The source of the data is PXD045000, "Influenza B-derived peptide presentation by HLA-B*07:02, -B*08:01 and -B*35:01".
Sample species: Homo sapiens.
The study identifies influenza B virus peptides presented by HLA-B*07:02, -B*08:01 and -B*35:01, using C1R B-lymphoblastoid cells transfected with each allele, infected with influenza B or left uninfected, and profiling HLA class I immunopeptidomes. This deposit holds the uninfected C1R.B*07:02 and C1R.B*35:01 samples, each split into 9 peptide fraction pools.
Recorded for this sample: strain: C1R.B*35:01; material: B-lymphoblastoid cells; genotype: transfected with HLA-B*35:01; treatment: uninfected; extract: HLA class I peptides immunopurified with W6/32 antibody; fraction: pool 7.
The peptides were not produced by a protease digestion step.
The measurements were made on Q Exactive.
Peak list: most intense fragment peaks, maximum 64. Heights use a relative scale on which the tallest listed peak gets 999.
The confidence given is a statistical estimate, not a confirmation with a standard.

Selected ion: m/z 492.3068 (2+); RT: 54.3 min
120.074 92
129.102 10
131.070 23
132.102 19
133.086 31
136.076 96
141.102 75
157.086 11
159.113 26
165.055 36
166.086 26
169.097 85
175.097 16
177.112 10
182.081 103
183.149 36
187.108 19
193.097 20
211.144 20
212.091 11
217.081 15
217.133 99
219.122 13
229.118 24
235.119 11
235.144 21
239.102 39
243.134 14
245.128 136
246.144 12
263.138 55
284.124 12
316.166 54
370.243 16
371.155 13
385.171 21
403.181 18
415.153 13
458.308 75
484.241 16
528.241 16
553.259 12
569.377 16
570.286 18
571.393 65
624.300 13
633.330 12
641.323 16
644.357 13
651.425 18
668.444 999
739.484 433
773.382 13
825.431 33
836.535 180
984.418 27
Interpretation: FPAPILRAV
Match probability: 99%
Modified residues: none | Theoretical neutral mass: 982.5964 Da | Explained intensity: 69% | Bonds covered: 5 of 8 | Protein: Fc receptor-like A (FCRLA, Q7L513) | Measured neutral mass: 982.599 Da
Ions assigned: 141.102 -> int. PA-CO; 169.097 -> int. PA; 183.149 -> int. PI-CO; 211.144 -> int. PI; 217.133 -> a2; 245.128 -> b2; 316.166 -> b3; 370.243 -> y7++; 458.308 -> y4; 571.393 -> y5; 651.425 -> y6-NH3; 668.444 -> y6; 739.484 -> y7; 836.535 -> y8